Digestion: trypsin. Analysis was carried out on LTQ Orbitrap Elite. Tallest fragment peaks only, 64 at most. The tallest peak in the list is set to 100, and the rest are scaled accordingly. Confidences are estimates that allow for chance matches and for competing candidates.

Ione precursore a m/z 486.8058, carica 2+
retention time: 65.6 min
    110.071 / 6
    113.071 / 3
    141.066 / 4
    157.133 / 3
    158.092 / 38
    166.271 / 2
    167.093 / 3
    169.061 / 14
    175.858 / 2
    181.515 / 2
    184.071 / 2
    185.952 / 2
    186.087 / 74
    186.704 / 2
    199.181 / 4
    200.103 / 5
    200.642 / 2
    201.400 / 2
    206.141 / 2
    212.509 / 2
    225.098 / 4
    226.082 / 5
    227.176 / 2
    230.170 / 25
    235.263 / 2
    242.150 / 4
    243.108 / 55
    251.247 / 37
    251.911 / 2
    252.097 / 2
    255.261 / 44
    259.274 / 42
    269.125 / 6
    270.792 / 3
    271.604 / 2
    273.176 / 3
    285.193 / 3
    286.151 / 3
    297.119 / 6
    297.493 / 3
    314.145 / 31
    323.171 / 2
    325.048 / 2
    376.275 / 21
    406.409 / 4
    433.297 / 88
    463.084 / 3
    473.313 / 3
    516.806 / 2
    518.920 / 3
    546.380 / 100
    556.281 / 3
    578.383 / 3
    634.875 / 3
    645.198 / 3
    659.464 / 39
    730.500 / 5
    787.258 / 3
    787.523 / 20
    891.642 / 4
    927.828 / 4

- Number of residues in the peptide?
  8 residues.

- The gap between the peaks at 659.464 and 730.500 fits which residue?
  Gap of 71.036 observed, consistent with residue mass 71.037 for alanine (A).

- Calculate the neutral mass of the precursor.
  The neutral mass is 971.597 Da, from (m/z − 1.00728) × 2.

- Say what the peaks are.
  546.380: y3 | 433.297: y2 | 186.087: b2 | 243.108: b3 | 659.464: y4 | 158.092: a2 | 314.145: b4 | 230.170: whole tag | 376.275: y1 | 787.523: y6 | 169.061: b2-NH3 | 297.119: b4-NH3 | 226.082: b3-NH3 | 730.500: y5 | 200.103: internal AGA | 242.150: internal GAI | 225.098: b3-H2O | 199.181: internal II-CO | 286.151: a4 | 227.176: internal II

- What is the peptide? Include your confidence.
  NAGAIIGK[+229.1629]
How sure: 0.98
Alternatives: none

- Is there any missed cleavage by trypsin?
  Zero missed sites.

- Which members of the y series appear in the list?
  y1, y2, y3, y4, y5 and y6.

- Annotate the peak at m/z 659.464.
  Assignment for m/z 659.464: y4, i.e. the last 4 residues (IIGK), charge 1+.